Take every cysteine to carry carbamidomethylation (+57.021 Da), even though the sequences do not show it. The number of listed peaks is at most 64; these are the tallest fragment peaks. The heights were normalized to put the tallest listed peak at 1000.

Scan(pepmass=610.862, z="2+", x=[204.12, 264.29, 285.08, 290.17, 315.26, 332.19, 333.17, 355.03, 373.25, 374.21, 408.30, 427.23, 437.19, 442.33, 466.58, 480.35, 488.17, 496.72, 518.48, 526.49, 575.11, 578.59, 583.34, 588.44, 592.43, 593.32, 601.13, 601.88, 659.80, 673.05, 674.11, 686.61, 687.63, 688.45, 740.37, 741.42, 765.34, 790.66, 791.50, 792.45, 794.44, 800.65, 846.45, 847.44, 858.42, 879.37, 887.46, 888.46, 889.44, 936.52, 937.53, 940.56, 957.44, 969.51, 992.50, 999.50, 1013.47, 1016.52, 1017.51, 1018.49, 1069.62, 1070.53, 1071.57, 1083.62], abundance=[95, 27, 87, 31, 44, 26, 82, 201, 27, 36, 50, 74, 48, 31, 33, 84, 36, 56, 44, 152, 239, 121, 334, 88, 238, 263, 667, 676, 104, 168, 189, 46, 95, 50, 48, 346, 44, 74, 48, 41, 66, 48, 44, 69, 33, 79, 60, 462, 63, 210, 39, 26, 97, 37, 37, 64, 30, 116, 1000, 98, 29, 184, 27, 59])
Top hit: AK(+4)EFTNVYIK(+4) - 99%
Formula: C57H81[2H]8N13O16 | Theoretical neutral mass: 1219.7052 Da | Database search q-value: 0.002 | Neutral mass: 1219.709 Da
Interpreted peaks: b2 (204.12), y2 (264.29), b3-H2O (315.26), b3 (333.17), y3 (427.23), b4 (480.35), y4 (526.49), parent-H2O(2+) (601.88), y6 (741.42), b7 (794.44), y7 (888.46), y7 M+1 (889.44), b8 (957.44), y8-H2O (999.50), y8 (1017.51), y8 M+1 (1018.49), b9 (1070.53), b9 M+1 (1071.57)

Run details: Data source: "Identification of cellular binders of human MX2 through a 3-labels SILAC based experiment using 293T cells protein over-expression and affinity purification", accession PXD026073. Source species: Homo sapiens. Conditions of this sample: strain: 293T; material: cell lysate; extract: streptavidin affinity purification. The peptides come from proteins digested with trypsin. MS/MS acquired on LTQ Orbitrap Velos. Fragment masses are of low resolution, good to about 0.5 m/z.